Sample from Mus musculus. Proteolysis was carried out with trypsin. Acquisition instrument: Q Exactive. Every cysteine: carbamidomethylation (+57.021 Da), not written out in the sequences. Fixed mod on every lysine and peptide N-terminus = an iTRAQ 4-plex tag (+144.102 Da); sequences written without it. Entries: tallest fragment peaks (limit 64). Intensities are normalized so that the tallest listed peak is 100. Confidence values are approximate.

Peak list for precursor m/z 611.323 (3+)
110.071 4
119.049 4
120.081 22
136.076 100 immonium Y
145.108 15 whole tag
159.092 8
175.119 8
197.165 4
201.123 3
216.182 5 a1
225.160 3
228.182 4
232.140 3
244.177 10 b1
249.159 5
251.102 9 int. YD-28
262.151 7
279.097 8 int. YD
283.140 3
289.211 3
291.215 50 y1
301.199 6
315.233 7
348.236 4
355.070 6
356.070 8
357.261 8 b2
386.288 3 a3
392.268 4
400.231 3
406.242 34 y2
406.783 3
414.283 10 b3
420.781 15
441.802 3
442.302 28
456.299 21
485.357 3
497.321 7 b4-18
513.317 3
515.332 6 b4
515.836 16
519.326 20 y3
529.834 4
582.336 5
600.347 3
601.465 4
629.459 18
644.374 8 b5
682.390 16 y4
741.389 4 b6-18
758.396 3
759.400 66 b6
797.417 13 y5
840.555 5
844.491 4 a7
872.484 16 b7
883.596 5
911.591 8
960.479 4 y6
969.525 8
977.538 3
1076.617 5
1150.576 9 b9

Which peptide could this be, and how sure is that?
VLGTEDLYDYIDK - confident, 99%

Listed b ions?
b1, b2, b3, b4, b5, b6, b7 and b9.

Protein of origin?
Casein kinase II subunit alpha (Csnk2a1, Q60737), residues 248 to 260.